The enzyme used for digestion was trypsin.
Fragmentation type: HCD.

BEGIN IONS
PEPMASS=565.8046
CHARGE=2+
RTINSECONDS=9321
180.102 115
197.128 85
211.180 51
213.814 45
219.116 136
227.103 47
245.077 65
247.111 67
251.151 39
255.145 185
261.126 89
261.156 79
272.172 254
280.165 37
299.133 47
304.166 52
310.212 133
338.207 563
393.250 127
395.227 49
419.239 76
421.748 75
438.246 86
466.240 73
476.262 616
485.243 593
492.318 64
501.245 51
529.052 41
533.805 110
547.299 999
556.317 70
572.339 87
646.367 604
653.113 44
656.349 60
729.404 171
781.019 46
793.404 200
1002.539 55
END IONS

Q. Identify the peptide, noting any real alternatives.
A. (-17.03)-QLLM(+15.99)VAGFPR
ID confidence: high

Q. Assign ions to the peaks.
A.
a2: 197.128
M(+15.99)V-CO internal: 219.116
M(+15.99)V internal: 247.111
y2-NH3: 255.145
LM(+15.99) internal: 261.126
y2: 272.172
a3: 310.212
b3: 338.207
y3: 419.239
y4: 476.262
b4: 485.243
prec-CH4SO++: 533.805
y5: 547.299
y6: 646.367
y7-CH4SO: 729.404
y7: 793.404
y9-NH3: 1002.539

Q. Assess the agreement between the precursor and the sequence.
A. Using the theoretical m/z of 565.8050, one obtains an error of -0.7 ppm.